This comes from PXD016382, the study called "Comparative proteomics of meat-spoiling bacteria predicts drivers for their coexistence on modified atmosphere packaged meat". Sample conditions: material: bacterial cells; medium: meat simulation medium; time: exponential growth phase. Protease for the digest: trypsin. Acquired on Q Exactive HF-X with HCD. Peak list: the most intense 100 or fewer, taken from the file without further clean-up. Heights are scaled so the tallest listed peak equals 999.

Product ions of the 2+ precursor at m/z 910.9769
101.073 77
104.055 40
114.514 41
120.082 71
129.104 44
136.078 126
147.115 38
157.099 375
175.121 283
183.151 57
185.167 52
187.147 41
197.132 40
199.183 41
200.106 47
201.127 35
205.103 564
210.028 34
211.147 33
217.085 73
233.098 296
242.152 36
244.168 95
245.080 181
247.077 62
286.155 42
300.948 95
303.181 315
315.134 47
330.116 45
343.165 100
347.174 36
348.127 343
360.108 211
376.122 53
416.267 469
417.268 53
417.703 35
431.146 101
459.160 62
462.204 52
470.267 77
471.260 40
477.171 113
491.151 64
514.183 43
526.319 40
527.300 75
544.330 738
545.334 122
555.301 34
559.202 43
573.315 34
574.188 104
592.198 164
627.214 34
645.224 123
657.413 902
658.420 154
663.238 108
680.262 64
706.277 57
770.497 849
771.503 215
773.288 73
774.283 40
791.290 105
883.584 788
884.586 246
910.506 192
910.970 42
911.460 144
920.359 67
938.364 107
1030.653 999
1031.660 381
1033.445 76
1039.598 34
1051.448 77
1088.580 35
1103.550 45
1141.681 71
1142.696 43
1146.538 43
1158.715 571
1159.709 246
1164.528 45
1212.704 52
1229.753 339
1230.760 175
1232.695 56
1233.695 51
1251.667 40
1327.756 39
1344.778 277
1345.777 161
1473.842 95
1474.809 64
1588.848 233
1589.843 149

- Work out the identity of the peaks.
  1030.653: y(8) | 657.413: y(5) | 770.497: y(6) | 883.584: y(7) | 544.330: y(4) | 1158.715: y(9) | 205.103: a(2) | 416.267: y(3) | 1031.660: y(8) iso1 | 348.127: b(3) | 1229.753: y(10) | 303.181: y(2) | 233.098: b(2) | 175.121: y(1) | 1344.778: y(11) | 1159.709: y(9) iso1 | 884.586: y(7) iso1 | 1588.848: y(13) | 771.503: y(6) iso1 | 360.108: internal-DED | 245.080: internal-DE | 1230.760: y(10) iso1 | 592.198: b(5) | 1345.777: y(11) iso1 | 658.420: y(5) iso1 | 1589.843: y(13) iso1 | 645.224: b(6)-H2O | 545.334: y(4) iso1 | 477.171: b(4) | 663.238: b(6) | 938.364: b(8) | 791.290: b(7) | 574.188: b(5)-H2O | 431.146: internal-DEDA | 101.073: immonium Q | 1051.448: b(9) | 1033.445: b(9)-H2O | 527.300: y(4)-NH3 | 217.085: internal-DE-CO | 773.288: b(7)-H2O | 120.082: immonium F | 1141.681: y(9)-NH3 | 920.359: b(8)-H2O | 491.151: internal-MDED | 459.160: b(4)-H2O | 247.077: internal-MD | 376.122: internal-MDE | 417.268: y(3) iso1 | 462.204: internal-DAQF | 315.134: internal-DAQ | 200.106: internal-AQ | 1164.528: b(10) | 330.116: b(3)-H2O | 286.155: y(2)-NH3 | 910.970: p²⁺ | 526.319: y(4)-H2O | 104.055: immonium M | 1327.756: y(11)-NH3 | 242.152: internal-LQ | 347.174: internal-AQF

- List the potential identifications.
  TMDEDAQFLLLQLQR, 0.99